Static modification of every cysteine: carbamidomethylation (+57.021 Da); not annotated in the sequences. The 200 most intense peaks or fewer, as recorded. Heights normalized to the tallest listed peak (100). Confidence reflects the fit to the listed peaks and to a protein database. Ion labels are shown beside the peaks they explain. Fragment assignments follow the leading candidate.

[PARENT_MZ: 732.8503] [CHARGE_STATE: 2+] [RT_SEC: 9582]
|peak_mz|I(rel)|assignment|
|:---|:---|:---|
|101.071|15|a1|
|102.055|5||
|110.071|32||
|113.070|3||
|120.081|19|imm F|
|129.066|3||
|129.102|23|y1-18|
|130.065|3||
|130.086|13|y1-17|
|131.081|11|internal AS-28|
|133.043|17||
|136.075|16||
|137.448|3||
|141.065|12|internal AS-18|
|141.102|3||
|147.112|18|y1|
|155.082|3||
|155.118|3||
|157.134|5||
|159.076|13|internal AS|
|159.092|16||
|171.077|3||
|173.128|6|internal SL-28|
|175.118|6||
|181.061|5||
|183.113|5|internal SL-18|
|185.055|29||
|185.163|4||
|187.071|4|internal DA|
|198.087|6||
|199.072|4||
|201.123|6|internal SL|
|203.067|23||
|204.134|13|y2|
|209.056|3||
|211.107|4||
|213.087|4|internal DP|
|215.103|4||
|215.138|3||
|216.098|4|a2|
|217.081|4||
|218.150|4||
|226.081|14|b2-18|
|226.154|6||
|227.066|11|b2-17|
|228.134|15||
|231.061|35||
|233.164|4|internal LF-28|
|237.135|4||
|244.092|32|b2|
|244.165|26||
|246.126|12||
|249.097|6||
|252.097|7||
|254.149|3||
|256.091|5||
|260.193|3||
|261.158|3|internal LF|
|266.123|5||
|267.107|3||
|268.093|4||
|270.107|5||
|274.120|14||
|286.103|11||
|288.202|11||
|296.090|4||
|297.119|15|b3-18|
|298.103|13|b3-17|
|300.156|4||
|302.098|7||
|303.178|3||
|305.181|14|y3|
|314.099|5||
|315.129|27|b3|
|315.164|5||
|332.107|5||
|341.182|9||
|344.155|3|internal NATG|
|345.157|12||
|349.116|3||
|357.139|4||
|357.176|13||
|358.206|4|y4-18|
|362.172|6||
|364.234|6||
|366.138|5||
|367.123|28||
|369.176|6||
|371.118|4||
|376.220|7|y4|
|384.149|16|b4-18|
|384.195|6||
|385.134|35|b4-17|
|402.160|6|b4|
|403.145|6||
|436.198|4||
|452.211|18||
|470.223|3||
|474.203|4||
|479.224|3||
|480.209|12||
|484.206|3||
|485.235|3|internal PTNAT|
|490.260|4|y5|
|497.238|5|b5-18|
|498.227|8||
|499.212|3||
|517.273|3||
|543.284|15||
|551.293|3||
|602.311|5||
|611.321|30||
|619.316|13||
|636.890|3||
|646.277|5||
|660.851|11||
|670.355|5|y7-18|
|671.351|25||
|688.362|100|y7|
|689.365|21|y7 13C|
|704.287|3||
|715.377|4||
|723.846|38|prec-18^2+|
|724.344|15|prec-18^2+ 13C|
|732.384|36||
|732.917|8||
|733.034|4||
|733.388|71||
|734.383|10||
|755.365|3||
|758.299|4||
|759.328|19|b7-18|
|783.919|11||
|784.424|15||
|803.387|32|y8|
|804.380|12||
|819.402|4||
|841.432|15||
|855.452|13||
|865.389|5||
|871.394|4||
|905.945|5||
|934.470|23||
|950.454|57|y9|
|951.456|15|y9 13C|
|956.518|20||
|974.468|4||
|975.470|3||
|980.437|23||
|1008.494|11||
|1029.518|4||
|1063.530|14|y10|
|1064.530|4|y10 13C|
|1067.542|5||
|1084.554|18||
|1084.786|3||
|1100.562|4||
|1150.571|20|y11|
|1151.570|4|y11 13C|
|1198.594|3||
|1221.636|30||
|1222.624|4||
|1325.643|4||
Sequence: QDASLFDPTNATGK - 0.99
Modified residues: none
Precursor mass error: -2.2 ppm
Share of listed intensity explained: 40%
Bond coverage: 11 of 13
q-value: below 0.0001
From protein: Tetratricopeptide SHNi-TPR domain-containing protein (TRIADDRAFT_64051, B3S1D0)
Protein positions: 184-197
Further peaks fit a co-eluting peptide: DDTGEDVFVHQTAIQANNPK, charge 3, m/z 733.68; its peaks: 231.061 b2 | 244.165 y2 | 332.107 b3 | 543.284 y5 | 784.424 y7 | 956.518 y9 | 1221.636 y11

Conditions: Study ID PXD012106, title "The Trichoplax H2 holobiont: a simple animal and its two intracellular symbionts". This one is from Trichoplax sp. H2. Conditions of this sample: material: whole animals. Proteins were cut into peptides with trypsin. Instrument: Q Exactive; fragmentation: HCD.